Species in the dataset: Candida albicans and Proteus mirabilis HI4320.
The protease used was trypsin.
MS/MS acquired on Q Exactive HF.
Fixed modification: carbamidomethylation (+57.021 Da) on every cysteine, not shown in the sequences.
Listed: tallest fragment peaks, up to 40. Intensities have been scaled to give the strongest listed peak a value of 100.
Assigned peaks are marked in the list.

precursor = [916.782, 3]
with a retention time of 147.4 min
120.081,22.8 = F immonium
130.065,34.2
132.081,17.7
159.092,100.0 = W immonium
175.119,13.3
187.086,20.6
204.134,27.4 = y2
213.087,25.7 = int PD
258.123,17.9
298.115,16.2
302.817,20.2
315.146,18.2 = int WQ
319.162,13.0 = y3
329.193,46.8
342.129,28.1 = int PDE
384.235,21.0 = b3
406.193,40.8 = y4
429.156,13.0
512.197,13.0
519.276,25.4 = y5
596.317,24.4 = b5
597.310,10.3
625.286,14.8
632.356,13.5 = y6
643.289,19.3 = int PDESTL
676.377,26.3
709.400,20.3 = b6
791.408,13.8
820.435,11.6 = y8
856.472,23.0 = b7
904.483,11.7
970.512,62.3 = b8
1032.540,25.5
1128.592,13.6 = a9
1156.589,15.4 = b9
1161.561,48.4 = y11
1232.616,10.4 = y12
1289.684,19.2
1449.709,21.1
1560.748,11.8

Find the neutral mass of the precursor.
2747.324 Da, i.e. (m/z − 1.00728) × 3.

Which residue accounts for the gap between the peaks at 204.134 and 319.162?
Gap 115.028: aspartate (D), residue mass 115.027.

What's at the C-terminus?
Lysine (K)

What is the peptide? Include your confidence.
VQRPDLFNWQMTAPDESTLISDGK 0.99